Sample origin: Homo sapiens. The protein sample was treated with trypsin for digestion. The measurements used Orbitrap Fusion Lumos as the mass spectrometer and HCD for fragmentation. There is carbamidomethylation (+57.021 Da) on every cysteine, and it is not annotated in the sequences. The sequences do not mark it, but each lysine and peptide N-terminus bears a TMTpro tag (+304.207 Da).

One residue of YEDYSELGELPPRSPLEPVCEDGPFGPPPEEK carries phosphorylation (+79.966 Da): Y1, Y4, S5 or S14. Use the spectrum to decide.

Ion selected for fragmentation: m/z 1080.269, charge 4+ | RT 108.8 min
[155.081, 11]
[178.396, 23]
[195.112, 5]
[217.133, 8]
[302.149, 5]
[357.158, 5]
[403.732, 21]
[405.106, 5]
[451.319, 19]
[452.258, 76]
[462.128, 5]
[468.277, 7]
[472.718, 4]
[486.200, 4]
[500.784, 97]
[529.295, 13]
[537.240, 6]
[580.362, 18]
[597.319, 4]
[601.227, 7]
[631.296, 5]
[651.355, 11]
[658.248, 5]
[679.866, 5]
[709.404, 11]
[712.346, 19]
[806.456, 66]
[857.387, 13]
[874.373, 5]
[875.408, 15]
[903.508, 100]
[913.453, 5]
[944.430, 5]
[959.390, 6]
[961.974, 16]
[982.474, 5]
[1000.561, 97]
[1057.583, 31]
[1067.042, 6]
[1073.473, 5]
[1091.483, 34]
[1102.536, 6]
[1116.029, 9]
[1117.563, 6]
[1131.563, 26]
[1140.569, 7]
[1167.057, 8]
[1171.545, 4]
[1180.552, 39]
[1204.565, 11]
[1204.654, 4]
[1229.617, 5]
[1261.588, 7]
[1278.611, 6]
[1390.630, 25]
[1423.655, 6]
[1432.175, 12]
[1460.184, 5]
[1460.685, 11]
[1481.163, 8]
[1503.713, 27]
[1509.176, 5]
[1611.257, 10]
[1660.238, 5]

The location is S14: YEDYSELGELPPRS(+79.97)PLEPVCEDGPFGPPPEEK. The fragment evidence, b6+ at 1091.483, b9+ at 1390.630 and b10+ at 1503.713, agrees with S14 but not with S5. Compatible with b6+ at 1091.483, b9+ at 1390.630 and b10+ at 1503.713: S14. Not compatible: Y4. S14 fits b6+ at 1091.483, b9+ at 1390.630 and b10+ at 1503.713; the alternative, Y1, fails to.

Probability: 99%
Fragment ions:
y5+ 903.508
y6+ 1000.561
y6++ 500.784
y5++ 452.258
y4+ 806.456
b17++ 1180.552
b6+ 1091.483
y7+ 1057.583
b10+ 1503.713
b17-H3PO4++ 1131.563
b9+ 1390.630
y4++ 403.732
y1+ 451.319
b3+ 712.346
y2+ 580.362
b14-H3PO4++ 961.974
b4+ 875.408
y7++ 529.295
b7+ 1204.565
b23-H3PO4++ 13C 1460.685
internal GP 155.081
y9++ 651.355
y3+ 709.404
b16++ 1116.029
b1+ 468.277
internal PVCED 601.227
y18-H2O++ 1140.569
b8+ 1261.588
b16-H3PO4++ 1067.042
b19++ 1278.611
y10++ 679.866
b23++ 1509.176
internal PP 195.112
internal PRS(+79.97)PL 631.296
internal GPF 302.149
b19-H3PO4++ 1229.617
b5-H2O+ 944.430
b23-H3PO4++ 1460.184
internal PVCEDG 658.248
b6-H2O+ 1073.473
internal CEDG 462.128
internal CED 405.106
internal PVC 357.158
y8+ 1204.654
internal EPVC 486.200
b17-H2O++ 1171.545
b2+ 597.319